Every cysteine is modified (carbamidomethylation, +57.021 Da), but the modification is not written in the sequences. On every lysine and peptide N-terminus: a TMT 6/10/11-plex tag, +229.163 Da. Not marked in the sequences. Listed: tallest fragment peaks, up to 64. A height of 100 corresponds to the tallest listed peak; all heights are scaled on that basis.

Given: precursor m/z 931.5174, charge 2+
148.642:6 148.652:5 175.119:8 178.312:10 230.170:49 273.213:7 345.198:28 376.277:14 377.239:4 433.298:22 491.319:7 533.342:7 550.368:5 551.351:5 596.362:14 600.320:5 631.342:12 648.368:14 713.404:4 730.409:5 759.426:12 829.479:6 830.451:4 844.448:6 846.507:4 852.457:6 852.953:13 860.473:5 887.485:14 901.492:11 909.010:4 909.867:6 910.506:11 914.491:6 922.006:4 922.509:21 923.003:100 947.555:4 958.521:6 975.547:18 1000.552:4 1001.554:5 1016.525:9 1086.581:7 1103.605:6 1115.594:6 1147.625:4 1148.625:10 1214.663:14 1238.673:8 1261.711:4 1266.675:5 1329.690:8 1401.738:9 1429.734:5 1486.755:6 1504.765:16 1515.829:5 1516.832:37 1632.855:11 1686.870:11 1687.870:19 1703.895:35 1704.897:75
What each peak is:
  230.170 cleaved tag
  376.277 y1
  377.239 b1
  433.298 y2
  533.342 b2
  596.362 y3
  631.342 b3-NH3
  648.368 b3
  730.409 b4-NH3
  759.426 y4
  829.479 b5-NH3
  846.507 b5
  887.485 y5
  922.509 precursor-H2O++
  923.003 precursor-NH3++
  947.555 a6
  958.521 b6-NH3
  975.547 b6
  1016.525 y6
  1086.581 b7-NH3
  1103.605 b7
  1115.594 y7
  1214.663 y8
  1238.673 a8
  1266.675 b8
  1329.690 y9
  1401.738 a9
  1429.734 b9
  1486.755 b10
Suggested sequence: FRDVVEQYYGK (99%)
Mods: only the fixed ones; Calculated monoisotopic mass: 1861.0140 Da; Backbone bonds with an ion: 10 of 10; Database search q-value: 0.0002; Observed mass: 1861.020 Da; Residues the ladder does not order: none
Likely co-fragmented peptide: DPGTIFVAGATGQAGIR [z=2] - y1 175.119, b4 600.320, b5 713.404, y9 830.451, b6 860.473, y10 901.492, y11 1000.552, y12 1147.625, y16 1515.829

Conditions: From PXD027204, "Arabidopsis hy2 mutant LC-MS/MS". Sample organism: Arabidopsis thaliana. Conditions of this sample: strain: Col-4; material: seedlings; genotype: wild type; medium: half-strength Murashige and Skoog, 1% sucrose, agar; fraction: 5. Enzyme: trypsin. Spectra were recorded on Orbitrap Fusion Lumos using HCD fragmentation.